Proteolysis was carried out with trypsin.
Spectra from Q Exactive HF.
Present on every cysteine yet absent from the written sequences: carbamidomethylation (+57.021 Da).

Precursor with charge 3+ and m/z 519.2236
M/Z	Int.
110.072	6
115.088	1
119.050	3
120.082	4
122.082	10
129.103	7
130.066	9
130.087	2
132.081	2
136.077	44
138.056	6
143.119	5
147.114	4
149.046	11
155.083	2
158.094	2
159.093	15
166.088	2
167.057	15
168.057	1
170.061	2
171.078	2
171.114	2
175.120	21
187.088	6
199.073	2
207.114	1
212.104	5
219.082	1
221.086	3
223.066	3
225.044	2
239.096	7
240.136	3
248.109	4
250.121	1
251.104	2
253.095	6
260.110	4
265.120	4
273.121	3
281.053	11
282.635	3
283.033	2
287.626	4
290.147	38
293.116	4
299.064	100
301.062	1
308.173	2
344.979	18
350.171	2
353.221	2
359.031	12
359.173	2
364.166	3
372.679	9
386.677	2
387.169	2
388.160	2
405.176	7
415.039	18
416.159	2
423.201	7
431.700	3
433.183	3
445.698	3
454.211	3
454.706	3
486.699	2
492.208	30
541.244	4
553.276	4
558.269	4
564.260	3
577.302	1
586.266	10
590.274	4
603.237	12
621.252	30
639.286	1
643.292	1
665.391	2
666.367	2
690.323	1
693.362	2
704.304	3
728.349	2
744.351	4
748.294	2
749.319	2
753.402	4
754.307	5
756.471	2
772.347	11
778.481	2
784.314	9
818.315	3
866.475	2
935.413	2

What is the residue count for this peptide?
Length: 12 residues.

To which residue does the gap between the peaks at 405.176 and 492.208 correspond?
Taking the difference yields 87.032, in agreement with serine (S), residue mass 87.032.

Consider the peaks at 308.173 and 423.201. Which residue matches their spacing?
Observed difference: 115.028. Matching residue: aspartate (D). Residue mass: 115.027.

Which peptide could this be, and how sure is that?
GLHDYWYESDDR - 0.99

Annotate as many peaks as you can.
ion	m/z
y_1	175.120
y_2	290.147
y_3	405.176
y_4	492.208
y_5	621.252
y_6	784.314
b_2	171.114
b_3	308.173
b_4	423.201
b_4++	212.104
b_5	586.266
b_6	772.347
b_6++	386.677
b_7	935.413
y_1-NH3	158.094
y_2-NH3	273.121
y_3-H2O	387.169
y_5-H2O	603.237
a_2	143.119
a_5	558.269
a_6	744.351
int HDY	416.159
imm H	110.072
imm Y	136.077
imm W	159.093

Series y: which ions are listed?
y1, y2, y3, y4, y5 and y6.

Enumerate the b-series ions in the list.
b2, b3, b4, b5, b6 and b7.

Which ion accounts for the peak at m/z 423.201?
You are looking at b_4 at m/z 423.201, which corresponds to the first 4 residues (GLHD), charge 1+.

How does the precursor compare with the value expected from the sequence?
The calculated m/z equals 519.2198; accordingly, the error equals +7.3 ppm.